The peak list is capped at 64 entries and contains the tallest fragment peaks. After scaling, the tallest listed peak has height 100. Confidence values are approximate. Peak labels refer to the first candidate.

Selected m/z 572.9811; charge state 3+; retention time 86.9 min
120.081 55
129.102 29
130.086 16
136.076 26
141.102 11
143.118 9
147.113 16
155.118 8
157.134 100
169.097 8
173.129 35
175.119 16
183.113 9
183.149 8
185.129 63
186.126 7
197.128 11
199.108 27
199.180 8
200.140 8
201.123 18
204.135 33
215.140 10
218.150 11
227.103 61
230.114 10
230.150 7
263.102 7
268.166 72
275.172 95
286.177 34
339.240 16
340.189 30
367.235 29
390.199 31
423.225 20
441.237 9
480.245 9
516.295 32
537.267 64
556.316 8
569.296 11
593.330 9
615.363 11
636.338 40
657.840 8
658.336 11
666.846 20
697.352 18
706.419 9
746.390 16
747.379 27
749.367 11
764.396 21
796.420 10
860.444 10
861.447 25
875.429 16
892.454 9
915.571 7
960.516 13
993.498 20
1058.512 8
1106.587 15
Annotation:
| m/z | ion |
|---|---|
| 147.113 | y1 |
| 218.150 | y2 |
| 390.199 | y3 |
| 537.267 | y4 |
| 636.338 | y5 |
| 764.396 | y6 |
| 892.454 | y7 |
| 993.498 | y8 |
| 1106.587 | y9 |
| 666.846 | y11^2 |
| 185.129 | b2 |
| 286.177 | b3 |
| 129.102 | y1-H2O |
| 130.086 | y1-NH3 |
| 200.140 | y2-H2O |
| 201.123 | y2-NH3 |
| 746.390 | y6-H2O |
| 875.429 | y7-NH3 |
| 657.840 | y11-H2O^2 |
| 658.336 | y11-NH3^2 |
| 268.166 | b3-H2O |
| 367.235 | b4-H2O |
| 593.330 | b6-H2O |
| 706.419 | b7-H2O |
| 157.134 | a2 |
| 197.128 | VP internal |
| 199.108 | PE-CO internal |
| 215.140 | LT internal |
| 227.103 | PE internal |
| 230.114 | TQ internal |
| 340.189 | PEL internal |
| 441.237 | PELT internal |
| 569.296 | PELTQ internal |
| 697.352 | PELTQQ internal |
| 120.081 | imm(F) |
Leading candidate: ALTVPELTQQVFD(+57.02)AK
P(correct): 0.75
Runners-up: n/a

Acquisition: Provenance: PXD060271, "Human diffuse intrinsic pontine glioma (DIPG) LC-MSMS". The sample is from Homo sapiens. Recorded for this sample: material: cells; extract: anti-Flag immunoprecipitation. Digestion enzyme: trypsin. Recorded with HCD fragmentation (instrument: Q Exactive HF).